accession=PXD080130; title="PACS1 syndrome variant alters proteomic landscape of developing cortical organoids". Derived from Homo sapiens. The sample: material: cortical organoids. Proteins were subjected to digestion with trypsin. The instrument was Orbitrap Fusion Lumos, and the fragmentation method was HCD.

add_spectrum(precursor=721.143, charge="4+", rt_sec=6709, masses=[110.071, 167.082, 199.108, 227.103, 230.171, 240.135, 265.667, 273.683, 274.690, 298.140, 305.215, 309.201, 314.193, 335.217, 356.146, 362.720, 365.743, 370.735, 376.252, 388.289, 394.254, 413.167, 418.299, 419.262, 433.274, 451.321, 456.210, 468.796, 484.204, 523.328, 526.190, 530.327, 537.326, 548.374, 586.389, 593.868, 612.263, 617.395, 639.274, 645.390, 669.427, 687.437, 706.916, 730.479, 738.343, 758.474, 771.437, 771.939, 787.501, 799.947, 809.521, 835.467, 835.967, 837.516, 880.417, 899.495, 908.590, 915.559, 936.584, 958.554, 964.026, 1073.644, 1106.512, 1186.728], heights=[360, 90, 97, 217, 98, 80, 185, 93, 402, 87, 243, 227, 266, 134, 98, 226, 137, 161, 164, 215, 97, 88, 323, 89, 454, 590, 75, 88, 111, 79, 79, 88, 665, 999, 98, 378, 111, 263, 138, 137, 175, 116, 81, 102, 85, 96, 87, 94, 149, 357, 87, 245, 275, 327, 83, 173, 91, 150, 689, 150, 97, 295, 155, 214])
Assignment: [+304.2071]-LLQAQGVEVPS[+79.9663]K[+304.2071]DS[+79.9663]LPK[+304.2071] (80%); or [+304.2071]-LLQAGQVEVPS[+79.9663]K[+304.2071]DS[+79.9663]LPK[+304.2071] (5%); or another sequence or form (15%)
Neutral mass: 2880.543 Da
Peak annotations (top candidate):
- 451.32: y1
- 548.37: y2
- 274.69: y2++
- 418.30: b1
- 730.48: b4
- 915.56: b6
- 365.74: y4-H3PO4++
- 771.44: y8-H3PO4++
- 305.22: tag ion
- 771.94: y8-H3PO4++ iso1